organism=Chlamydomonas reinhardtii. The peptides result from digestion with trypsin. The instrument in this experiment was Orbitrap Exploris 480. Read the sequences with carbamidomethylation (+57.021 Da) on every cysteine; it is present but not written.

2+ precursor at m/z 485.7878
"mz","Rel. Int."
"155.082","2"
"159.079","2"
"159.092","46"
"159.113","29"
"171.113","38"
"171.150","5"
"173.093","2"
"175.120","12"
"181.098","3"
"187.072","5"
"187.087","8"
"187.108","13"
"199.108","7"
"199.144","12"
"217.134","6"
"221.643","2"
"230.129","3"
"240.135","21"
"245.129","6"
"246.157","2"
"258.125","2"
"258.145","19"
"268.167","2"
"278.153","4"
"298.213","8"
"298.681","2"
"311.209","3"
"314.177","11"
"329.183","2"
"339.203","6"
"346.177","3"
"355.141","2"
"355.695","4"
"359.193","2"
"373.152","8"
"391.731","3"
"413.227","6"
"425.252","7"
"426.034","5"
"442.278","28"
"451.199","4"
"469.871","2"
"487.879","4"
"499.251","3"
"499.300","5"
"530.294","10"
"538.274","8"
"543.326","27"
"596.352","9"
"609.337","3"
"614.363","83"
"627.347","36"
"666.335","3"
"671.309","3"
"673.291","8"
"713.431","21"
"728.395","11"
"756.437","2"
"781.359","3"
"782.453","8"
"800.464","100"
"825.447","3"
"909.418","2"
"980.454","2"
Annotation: 175.120 y1 +R, 246.157 y2 +A, 442.278 y4 +PV, 543.326 y5 +T, 614.363 y6 +A, 713.431 y7 +V, 800.464 y8 +S, 171.113 b2 +AV, 258.145 b3 +S, 425.252 y4-NH3, 596.352 y6-H2O, 298.681 y6-H2O++, 782.453 y8-H2O, 391.731 y8-H2O++, 240.135 b3-H2O, 339.203 b4-H2O, 155.082 AT-H2O internal, 159.113 VS-CO internal, 173.093 AT internal, 181.098 TP-H2O internal, 187.108 VS internal, 199.108 TP internal, 268.167 PVA internal, 359.193 SVAT internal
What it could be:
* AVSVATPVAR, probability 0.99
Modifications: none | Formula: C42H75N13O13 | Precursor error: +0.3 ppm | Intensity explained: 63% | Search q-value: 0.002 | Measured neutral mass: 969.561 Da | Peptide ends: one end was not made by the enzyme